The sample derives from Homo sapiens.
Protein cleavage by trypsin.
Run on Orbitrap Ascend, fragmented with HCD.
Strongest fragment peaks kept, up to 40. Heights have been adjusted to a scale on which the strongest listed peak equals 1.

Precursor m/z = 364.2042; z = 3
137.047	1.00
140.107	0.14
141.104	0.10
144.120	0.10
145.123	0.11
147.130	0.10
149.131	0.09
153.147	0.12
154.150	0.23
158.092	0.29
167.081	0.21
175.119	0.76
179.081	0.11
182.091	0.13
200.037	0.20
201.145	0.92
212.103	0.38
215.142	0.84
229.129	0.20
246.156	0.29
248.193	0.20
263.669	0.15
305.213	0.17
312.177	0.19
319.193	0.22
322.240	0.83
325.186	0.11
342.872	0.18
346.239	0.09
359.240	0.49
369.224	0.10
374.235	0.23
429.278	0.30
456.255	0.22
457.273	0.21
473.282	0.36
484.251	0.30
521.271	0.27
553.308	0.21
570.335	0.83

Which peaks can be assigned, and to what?
175.12: y1+ +R | 246.16: y2+ +A | 359.24: y3+ +L | 473.28: y4+ +N | 570.34: y5+ +P | 374.24: b1+ +[+304.2071]-S[-18.0106] | 521.27: b2+ +M[+15.9949] | 158.09: y1-NH3+ | 229.13: y2-NH3+ | 456.26: y4-NH3+ | 553.31: y5-NH3+ | 457.27: b2-CH4SO+ | 346.24: a1+ | 342.87: precursor-CH4SO+++ | 325.19: int. PNL | 305.21: intact tag

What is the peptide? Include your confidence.
[+304.2071]-S[-18.0106]M[+15.9949]PNLAR - 0.90

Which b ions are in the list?
b1 and b2.

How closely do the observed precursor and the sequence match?
Referenced to the computed m/z of 364.2048, the error is -1.6 ppm.

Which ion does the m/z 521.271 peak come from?
The ion observed at m/z 521.271 is b2+. It represents the first 2 residues (SM), charge 1+.